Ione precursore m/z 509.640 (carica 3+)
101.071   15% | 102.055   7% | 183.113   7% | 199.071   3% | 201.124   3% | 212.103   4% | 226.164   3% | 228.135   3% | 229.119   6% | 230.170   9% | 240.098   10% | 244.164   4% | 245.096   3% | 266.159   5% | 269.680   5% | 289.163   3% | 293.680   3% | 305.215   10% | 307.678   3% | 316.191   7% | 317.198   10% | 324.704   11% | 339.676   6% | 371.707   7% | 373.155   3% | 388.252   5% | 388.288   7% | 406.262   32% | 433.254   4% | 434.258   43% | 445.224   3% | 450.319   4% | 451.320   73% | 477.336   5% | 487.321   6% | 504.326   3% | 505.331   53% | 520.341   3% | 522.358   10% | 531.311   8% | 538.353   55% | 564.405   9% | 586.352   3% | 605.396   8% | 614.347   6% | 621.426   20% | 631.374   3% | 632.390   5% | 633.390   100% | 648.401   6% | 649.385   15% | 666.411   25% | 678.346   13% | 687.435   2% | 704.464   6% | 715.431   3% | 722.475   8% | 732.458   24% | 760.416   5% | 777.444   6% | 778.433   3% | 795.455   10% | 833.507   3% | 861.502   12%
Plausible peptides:
- (tmtpro)-TVQVEQSK(tmtpro)	99%
Mods: a TMTpro tag on the N-terminus and a TMTpro tag on K8
Chemical formula: C54[13C]14H117N13[15N]4O21
Theoretical neutral mass: 1525.8961 Da
Protein match: Septin-7 (Septin7, O55131)
Protein positions: 89-96
Precursor neutral mass: 1525.898 Da
Residues whose order the peaks leave open: none
Fragment ions: 451.320 y1, 226.164 y1++, 538.353 y2, 269.680 y2++, 666.411 y3, 795.455 y4, 406.262 b1, 505.331 b2, 633.390 b3, 732.458 b4, 861.502 b5, 520.341 y2-H2O, 648.401 y3-H2O, 649.385 y3-NH3, 324.704 y3-H2O++, 777.444 y4-H2O, 778.433 y4-NH3, 487.321 b2-H2O, 715.431 b4-NH3, 477.336 a2, 605.396 a3, 704.464 a4, 833.507 a5, 201.124 int. VE-CO, 228.135 int. VQ, 229.119 int. VE, 101.071 immonium Q, 102.055 immonium E, 305.215 cleaved tag

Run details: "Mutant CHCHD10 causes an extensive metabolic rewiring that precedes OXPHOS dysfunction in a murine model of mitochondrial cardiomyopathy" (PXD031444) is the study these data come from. organism=Mus musculus. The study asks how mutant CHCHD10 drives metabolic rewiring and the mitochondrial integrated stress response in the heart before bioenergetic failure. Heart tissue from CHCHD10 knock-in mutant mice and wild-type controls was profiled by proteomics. Conditions of this sample: material: heart. The protease used was trypsin. Peptides were fragmented with HCD and the spectra were recorded on Orbitrap Fusion Lumos.